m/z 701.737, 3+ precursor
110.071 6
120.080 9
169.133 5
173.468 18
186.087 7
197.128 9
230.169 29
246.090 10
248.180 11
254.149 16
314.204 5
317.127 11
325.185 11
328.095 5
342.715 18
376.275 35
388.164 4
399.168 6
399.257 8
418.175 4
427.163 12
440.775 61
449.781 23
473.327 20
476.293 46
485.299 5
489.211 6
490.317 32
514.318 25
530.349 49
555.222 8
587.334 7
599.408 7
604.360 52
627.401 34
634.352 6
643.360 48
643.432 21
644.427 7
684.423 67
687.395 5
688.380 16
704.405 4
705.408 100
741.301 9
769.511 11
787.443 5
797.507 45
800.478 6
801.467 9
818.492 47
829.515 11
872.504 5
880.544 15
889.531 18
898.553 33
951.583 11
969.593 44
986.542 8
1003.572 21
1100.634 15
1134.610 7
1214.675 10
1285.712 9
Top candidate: (tmt)-GLNIGLTAMNALTNNK(tmt) 99%
PTMs: a TMT 6/10/11-plex tag on the N-terminus and a TMT 6/10/11-plex tag on K16
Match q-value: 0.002
Protein's organism: Chaetomium thermophilum
Specificity: one end was not made by the enzyme
Fragment assignments:
186.087: int. NA
230.169: whole tag
246.090: int. MN
317.127: int. AMN
376.275: y1
388.164: int. AMNA
418.175: int. TAMN
490.317: y2
514.318: b3
587.334: y3-NH3
599.408: a4
604.360: y3
627.401: b4
684.423: b5
687.395: y4-H2O
688.380: y4-NH3
705.408: y4
769.511: a6
797.507: b6
800.478: y5-H2O
801.467: y5-NH3
818.492: y5
872.504: y6-NH3
880.544: b7-H2O
889.531: y6
898.553: b7
951.583: b8-H2O
969.593: b8
986.542: y7-NH3
1003.572: y7
1100.634: b9
1134.610: y8
1214.675: b10
1285.712: b11

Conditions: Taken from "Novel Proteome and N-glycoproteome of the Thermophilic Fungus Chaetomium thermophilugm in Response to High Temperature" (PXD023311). The sample comes from Thermochaetoides thermophila. Digestion: trypsin. Precursors were fragmented using HCD; instrument: Q Exactive Plus.